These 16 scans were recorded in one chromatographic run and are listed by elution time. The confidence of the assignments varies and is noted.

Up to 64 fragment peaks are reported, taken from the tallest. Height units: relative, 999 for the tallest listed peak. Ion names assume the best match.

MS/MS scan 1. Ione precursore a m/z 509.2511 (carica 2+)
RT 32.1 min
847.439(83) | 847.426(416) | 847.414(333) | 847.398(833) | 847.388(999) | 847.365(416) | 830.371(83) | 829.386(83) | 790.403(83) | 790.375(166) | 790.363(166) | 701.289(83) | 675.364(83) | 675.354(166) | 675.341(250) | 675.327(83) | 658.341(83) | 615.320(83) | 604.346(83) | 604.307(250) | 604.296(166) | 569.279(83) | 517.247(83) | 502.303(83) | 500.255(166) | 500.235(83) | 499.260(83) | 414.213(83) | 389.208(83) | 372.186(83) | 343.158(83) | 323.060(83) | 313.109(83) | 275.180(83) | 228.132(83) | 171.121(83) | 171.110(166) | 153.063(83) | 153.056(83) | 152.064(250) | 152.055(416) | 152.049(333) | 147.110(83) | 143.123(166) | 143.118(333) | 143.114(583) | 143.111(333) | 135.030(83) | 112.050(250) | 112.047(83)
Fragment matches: 147.110: y1+ +K | 389.208: y3+ +NQ | 604.307: y5+ +SQ | 675.341: y6+ +A | 790.363: y7+ +D | 847.388: y8+ +G | 171.110: b2+ +GI | 228.132: b3+ +G | 343.158: b4+ +D | 372.186: y3-NH3+ | 499.260: y4-H2O+ | 829.386: y8-H2O+ | 830.371: y8-NH3+ | 143.118: a2+ | 500.255: parent-H2O++
Ranking:
1) GIGDASQNQK | 99%
Modified residues: none
Elemental formula: C40H68N14O17
Mass error: -1.0 ppm

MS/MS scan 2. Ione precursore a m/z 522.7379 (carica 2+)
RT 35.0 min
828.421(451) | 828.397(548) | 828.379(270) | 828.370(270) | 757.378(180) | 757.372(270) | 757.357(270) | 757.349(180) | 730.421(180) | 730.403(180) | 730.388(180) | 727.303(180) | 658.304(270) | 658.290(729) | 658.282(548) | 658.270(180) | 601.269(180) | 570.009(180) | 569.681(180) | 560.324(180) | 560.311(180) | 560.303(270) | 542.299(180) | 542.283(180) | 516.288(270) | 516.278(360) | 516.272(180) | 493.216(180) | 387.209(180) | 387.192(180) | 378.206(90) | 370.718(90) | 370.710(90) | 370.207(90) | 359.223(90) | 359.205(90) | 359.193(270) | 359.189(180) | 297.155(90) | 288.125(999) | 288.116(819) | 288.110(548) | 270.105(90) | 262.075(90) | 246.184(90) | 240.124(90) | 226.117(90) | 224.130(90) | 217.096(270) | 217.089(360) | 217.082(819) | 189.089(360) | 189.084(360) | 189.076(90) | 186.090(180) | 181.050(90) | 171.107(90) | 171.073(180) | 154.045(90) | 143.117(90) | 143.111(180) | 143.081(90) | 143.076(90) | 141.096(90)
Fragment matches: 246.184: y2+ +VK | 601.269: y5+ +STS[Phospho] | 658.282: y6+ +G | 757.349: y7+ +V | 828.379: y8+ +A | 217.082: b2+ +SE | 288.116: b3+ +A | 387.192: b4+ +V | 560.303: y6-H3PO4+ | 730.403: y8-H3PO4+ | 270.105: b3-H2O+ | 189.089: a2+ | 359.193: a4+
Ranking:
1) SEAVGSTS[Phospho]VK | 50%
2) SEAVGS[Phospho]TSVK | 25%
3) SEAVGST[Phospho]SVK | 20%
Same sequence; the site is what is uncertain.

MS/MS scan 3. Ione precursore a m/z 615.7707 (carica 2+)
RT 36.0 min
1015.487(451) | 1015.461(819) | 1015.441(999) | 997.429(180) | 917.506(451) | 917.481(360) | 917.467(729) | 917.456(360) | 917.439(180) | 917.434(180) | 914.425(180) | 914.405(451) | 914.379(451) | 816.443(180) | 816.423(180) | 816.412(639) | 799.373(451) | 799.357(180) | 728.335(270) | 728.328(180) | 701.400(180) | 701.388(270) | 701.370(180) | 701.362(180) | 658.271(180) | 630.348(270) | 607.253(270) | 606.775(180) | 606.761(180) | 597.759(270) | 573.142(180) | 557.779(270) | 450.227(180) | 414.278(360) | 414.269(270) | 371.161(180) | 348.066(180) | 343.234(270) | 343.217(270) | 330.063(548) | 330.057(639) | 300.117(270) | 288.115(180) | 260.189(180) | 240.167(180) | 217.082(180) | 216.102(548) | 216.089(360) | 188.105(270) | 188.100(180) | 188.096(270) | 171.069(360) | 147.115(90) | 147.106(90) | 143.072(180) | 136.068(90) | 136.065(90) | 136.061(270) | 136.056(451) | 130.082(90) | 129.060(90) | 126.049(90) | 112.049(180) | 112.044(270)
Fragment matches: 147.115: y1+ +K | 728.328: y6+ | 799.357: y7+ +A | 914.379: y8+ +D | 1015.441: y9+ +T | 216.102: b2+ +NT | 343.234: y3-H3PO4+ | 414.269: y4-H3PO4+ | 630.348: y6-H3PO4+ | 701.388: y7-H3PO4+ | 816.412: y8-H3PO4+ | 917.456: y9-H3PO4+ | 997.429: y9-H2O+ | 300.117: b3-NH3+ | 188.105: a2+ | 606.761: parent-H2O++ | 607.253: parent-NH3++
Ranking:
1) NTTDASEAT[Phospho]IK | 98%
Modified residues: phosphorylation on T9
Elemental formula: C46H80N13O24P
Mass error: +7.4 ppm

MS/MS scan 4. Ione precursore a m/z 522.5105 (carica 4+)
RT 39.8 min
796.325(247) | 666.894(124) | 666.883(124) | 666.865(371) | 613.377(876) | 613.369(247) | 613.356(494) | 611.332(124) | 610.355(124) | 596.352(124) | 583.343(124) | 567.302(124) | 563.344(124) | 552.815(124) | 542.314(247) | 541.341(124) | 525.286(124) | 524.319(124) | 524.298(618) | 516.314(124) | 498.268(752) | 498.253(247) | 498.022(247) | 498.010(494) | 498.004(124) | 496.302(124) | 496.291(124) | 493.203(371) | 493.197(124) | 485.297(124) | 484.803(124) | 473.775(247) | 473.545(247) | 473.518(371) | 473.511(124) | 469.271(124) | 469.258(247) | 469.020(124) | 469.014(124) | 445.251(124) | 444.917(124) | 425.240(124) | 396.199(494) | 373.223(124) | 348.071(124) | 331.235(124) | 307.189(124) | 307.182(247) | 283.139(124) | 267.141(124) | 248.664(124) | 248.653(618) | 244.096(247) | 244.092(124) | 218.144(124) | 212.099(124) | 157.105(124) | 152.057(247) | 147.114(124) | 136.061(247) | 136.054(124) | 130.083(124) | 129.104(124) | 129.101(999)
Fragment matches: 147.114: y1+ +K | 331.235: y3+ +IA | 516.314: y5+ +NA | 613.369: y6+ +P | 307.189: y6++ | 484.803: y10++ | 542.314: y11++ +D | 129.104: y1-H2O+ | 524.298: b5-H3PO4+ | 611.332: b6-H3PO4+ | 498.010: parent-H3PO4++++
Ranking:
1) RQAS[Phospho]VSS[Phospho]KDGAVKPNAIAK | 75%
2) RQAS[Phospho]VS[Phospho]SKDGAVKPNAIAK | 5%
3) RQASVS[Phospho]S[Phospho]KDGAVKPNAIAK | 5%
Same sequence; the site is what is uncertain.

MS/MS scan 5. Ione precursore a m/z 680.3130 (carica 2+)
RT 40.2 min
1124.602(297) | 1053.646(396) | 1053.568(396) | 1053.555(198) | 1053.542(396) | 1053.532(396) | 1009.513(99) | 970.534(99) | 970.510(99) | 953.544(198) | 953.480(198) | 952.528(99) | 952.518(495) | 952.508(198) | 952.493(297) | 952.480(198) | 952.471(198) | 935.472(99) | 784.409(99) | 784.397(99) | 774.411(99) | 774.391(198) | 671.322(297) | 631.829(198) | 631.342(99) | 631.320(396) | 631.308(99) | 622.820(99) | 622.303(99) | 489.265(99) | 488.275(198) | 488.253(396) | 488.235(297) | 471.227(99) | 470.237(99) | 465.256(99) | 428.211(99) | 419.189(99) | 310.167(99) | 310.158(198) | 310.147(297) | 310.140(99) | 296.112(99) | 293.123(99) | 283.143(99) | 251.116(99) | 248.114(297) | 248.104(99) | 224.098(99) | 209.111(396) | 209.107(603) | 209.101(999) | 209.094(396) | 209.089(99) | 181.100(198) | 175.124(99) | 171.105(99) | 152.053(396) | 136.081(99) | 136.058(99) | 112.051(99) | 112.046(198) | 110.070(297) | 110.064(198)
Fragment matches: 488.253: y4+ | 209.101: b2+ +HA | 310.147: b3+ +T | 470.237: y4-H2O+ | 471.227: y4-NH3+ | 784.397: y7-H3PO4+ | 428.211: y8-H3PO4++ | 952.480: y9-H3PO4+ | 1053.532: y10-H3PO4+ | 774.391: b8-H3PO4+ | 631.320: parent-H3PO4++ | 110.070: H immonium
Ranking:
1) HATPANLS[Phospho]PSER | 90%
Modified residues: phosphorylation on S8
Elemental formula: C53H87N18O22P
Mass error: +9.9 ppm

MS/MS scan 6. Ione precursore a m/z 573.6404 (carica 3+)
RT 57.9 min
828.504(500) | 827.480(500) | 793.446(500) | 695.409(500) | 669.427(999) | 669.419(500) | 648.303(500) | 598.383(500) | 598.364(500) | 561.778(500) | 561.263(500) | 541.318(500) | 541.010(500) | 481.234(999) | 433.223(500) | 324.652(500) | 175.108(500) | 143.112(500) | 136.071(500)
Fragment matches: 598.364: y6+ | 827.480: y9+ +SAA | 648.303: b5+ | 324.652: b5++ | 561.263: b10++
Ranking:
1) RRS[Phospho]PAPFSAAAALPAR | 60%

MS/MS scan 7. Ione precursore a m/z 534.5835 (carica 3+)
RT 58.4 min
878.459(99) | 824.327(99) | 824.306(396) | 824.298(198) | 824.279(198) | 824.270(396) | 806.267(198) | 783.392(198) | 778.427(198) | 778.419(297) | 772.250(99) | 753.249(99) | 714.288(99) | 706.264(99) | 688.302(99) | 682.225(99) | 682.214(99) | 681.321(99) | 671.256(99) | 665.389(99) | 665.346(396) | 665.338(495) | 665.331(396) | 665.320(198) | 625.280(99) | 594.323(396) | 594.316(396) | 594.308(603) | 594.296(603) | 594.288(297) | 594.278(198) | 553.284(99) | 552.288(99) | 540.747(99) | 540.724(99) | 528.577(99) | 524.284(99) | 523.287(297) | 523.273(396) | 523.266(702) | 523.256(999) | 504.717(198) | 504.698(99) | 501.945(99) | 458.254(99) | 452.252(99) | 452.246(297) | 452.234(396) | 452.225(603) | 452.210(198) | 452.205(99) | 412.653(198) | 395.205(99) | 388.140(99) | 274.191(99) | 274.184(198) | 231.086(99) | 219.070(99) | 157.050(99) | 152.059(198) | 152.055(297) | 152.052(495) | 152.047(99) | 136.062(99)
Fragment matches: 395.205: y3+ +YGR | 452.225: y4+ +G | 523.266: y5+ +A | 594.296: y6+ +A | 665.338: y7+ +A | 778.419: y8+ +L | 388.140: b4+ | 682.214: b6+ +M[Oxidation]M[Oxidation] | 753.249: b7+ +A | 824.298: b8+ +A | 452.234: y10-NH3++ | 806.267: b8-H2O+ | 528.577: parent-H2O+++
Ranking:
1) SDNAM[Oxidation]M[Oxidation]AALAAAGYGR | 99%
Modified residues: oxidation on M5 and oxidation on M6
Elemental formula: C64H104N20O24S2
Mass error: +19.5 ppm

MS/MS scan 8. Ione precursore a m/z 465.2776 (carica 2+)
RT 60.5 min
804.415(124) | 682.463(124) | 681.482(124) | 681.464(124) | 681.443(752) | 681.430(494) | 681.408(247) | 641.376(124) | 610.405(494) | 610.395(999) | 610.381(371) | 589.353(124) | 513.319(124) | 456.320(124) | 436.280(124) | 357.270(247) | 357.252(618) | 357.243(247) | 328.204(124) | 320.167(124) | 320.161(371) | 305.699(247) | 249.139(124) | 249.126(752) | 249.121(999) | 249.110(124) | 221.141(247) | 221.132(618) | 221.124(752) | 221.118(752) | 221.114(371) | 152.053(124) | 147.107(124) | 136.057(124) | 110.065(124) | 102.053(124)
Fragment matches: 357.252: y3+ +PLK | 456.320: y4+ +V | 610.395: y6+ +PG | 305.699: y6++ | 681.430: y7+ +A | 249.121: b2+ +TF | 320.161: b3+ +A | 221.132: a2+
Ranking:
1) TFAPGVPLK | 98%
Modified residues: none
Elemental formula: C45H72N10O11
Mass error: +2.6 ppm

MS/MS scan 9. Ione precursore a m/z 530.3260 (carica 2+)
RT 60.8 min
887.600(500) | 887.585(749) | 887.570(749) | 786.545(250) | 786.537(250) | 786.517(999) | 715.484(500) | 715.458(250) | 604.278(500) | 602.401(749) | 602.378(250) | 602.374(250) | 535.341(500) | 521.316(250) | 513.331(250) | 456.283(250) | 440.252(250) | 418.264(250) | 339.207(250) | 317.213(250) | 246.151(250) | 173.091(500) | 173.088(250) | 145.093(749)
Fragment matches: 317.213: y3+ +AVK | 418.264: y4+ +T | 602.378: y6+ +AL | 715.458: y7+ +L | 786.517: y8+ +A | 887.570: y9+ +T | 173.091: b2+ +TA | 513.331: y5-H2O+ | 440.252: b5-H2O+ | 145.093: a2+ | 521.316: parent-H2O++
Ranking:
1) TATALALTAVK | 99%
Modified residues: none
Elemental formula: C47H86N12O15
Mass error: +3.7 ppm

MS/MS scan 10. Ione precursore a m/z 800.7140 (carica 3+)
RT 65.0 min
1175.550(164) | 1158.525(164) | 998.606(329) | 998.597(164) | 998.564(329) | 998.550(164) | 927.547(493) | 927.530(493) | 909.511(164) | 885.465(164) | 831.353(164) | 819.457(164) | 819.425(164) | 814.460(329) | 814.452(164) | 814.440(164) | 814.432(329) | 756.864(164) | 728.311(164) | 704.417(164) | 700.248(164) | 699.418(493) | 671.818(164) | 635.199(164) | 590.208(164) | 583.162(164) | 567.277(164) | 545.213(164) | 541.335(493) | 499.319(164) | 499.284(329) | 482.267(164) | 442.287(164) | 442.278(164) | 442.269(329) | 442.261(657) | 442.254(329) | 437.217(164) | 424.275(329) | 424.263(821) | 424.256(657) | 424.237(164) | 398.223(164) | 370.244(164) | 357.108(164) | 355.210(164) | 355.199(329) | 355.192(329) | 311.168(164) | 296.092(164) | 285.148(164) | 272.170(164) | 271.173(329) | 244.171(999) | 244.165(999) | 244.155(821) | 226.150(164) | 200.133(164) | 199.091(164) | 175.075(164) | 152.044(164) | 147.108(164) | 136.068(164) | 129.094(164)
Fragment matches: 244.165: y2+ +PK | 442.269: y4+ +PT | 541.335: y5+ +V | 819.425: y7+ +DY | 271.173: b3+ +KAA | 370.244: b4+ +V | 499.284: b5+ +E | 814.432: b8+ +TVD | 998.550: b10+ +LA | 424.256: y4-H2O+ | 482.267: b5-NH3+ | 909.511: b9-H2O+
Ranking:
1) KAAVETVDLAEDS[Phospho]GDDYVPTPK | 85%
Modified residues: phosphorylation on S13
Elemental formula: C100H159N24O42P
Mass error: +17.5 ppm

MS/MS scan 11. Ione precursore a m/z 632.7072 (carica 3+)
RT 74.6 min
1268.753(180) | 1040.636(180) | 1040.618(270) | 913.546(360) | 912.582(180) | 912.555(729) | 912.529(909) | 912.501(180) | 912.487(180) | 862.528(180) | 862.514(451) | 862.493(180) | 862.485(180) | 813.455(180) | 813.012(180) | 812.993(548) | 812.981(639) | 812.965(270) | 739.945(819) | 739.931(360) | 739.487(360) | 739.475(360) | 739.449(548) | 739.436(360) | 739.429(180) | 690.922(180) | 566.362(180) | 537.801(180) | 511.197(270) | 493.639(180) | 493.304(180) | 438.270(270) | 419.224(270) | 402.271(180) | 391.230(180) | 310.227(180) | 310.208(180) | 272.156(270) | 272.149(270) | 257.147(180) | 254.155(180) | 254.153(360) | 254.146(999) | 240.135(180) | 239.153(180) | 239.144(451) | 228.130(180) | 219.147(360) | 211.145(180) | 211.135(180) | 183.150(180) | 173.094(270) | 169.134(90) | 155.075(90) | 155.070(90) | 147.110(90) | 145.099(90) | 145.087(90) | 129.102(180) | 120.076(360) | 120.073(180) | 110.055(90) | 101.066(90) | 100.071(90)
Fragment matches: 145.099: y3++ +AAK | 402.271: y4+ +L | 912.529: y9+ | 1040.618: y10+ +K | 690.922: y13++ +LVQ | 739.436: y14++ +P | 812.981: y15++ +F | 862.514: y16++ +V | 173.094: b2+ +AT | 272.156: b3+ +V | 419.224: b4+ +F | 129.102: y1-H2O+ | 101.066: y2-NH3++ | 254.153: b3-H2O+
Ranking:
1) ATVFPLVQKPALNDLAAK | 90%
Modified residues: none
Elemental formula: C88H146N22O24
Mass error: +6.2 ppm

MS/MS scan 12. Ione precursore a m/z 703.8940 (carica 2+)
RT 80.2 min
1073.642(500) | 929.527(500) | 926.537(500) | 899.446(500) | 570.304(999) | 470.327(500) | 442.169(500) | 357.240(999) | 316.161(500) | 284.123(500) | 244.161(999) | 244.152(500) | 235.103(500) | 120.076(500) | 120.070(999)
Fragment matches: 244.161: y2+ +PK | 470.327: y4+ +II | 926.537: y8+ | 316.161: b3-H2O+
Ranking:
1) FSVFNNEVIIPK | 90%
Modified residues: none
Elemental formula: C67H103N15O18
Mass error: +9.2 ppm

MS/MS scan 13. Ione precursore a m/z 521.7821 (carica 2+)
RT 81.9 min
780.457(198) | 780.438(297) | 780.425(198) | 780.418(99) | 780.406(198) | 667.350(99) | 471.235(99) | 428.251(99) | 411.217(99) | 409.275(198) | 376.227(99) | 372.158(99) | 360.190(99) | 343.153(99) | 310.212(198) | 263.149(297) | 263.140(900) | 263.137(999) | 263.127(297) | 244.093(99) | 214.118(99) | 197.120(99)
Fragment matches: 667.350: y7+ | 780.438: y8+ +L | 263.140: b2+ +VY | 376.227: b3+ +L
Ranking:
1) VYLPPSGPGR | 60%

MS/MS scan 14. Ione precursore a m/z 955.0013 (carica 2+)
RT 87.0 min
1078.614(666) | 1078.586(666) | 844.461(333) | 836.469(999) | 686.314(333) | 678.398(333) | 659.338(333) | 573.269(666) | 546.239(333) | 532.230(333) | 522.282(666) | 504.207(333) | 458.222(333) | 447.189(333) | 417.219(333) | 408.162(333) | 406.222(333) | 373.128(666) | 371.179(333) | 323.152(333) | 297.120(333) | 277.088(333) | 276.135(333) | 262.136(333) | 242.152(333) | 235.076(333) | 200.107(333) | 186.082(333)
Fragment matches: 262.136: y2+ +DK | 522.282: y4+ +FI | 1078.586: y10+ | 277.088: b2+ +EM[Oxidation] | 504.207: b4+ +NI
Ranking:
1) EM[Oxidation]NIDLVIEGTGVFIDK | 90%
Modified residues: oxidation on M2
Elemental formula: C84H137N19O29S
Mass error: +17.3 ppm

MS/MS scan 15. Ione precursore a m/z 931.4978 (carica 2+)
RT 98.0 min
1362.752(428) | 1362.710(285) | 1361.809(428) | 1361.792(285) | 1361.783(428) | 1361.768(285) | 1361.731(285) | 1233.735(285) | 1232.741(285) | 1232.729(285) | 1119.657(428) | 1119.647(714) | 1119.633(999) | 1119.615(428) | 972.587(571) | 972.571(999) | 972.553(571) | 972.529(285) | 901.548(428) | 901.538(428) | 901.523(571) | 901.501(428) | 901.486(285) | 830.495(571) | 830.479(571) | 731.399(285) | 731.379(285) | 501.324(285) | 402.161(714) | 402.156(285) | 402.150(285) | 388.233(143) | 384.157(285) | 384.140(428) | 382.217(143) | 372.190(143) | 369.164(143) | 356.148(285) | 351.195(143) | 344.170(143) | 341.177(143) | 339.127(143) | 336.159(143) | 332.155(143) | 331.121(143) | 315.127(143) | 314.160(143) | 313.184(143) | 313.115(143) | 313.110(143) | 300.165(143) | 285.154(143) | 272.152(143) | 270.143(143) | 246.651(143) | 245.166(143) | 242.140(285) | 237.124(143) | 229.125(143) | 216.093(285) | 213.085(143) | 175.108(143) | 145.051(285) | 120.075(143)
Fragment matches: 388.233: y4+ | 501.324: y5+ +L | 731.399: y7+ +TE | 830.479: y8+ +V | 901.501: y9+ +A | 972.553: y10+ +A | 1119.615: y11+ +F | 1361.731: y13+ +EL | 402.161: b5+ | 229.125: y2-NH3+ | 300.165: y3-NH3+ | 384.157: b5-H2O+ | 315.127: internal GAAD
Ranking:
1) SGAADVELFAAVTELAAAR | 98%
Modified residues: none
Elemental formula: C81H132N22O28
Mass error: +12.3 ppm

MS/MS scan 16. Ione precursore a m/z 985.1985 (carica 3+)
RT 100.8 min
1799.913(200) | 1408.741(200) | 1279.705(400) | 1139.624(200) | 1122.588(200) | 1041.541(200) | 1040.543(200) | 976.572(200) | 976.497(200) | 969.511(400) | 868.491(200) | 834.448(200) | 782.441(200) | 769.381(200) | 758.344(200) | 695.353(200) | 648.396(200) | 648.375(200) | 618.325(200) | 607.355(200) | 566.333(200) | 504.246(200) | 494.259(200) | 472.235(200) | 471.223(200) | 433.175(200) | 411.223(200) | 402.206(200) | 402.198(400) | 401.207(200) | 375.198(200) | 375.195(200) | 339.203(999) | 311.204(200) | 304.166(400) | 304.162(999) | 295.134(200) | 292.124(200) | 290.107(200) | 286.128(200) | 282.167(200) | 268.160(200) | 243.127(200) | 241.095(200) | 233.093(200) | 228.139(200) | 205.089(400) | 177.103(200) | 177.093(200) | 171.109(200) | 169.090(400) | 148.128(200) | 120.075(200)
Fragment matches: 411.223: y3+ +YTK | 969.511: y8+ | 1040.543: y9+ +A | 1139.624: y10+ +V | 304.166: b3+ +GFV | 375.198: b4+ +A | 494.259: y4-CH4SO+ | 1122.588: y10-NH3+ | 976.497: y18-NH3++ | 177.103: a2+ | 1041.541: y9+ isotope
Ranking:
1) GFVALETPAVAVLNVEGM[Oxidation]VAANLLM[Oxidation]YTK | 60%

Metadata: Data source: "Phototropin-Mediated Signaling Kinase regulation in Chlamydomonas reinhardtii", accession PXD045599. Species of origin: Chlamydomonas reinhardtii. The proteins were cleaved with trypsin. Acquisition was done on TripleTOF 5600.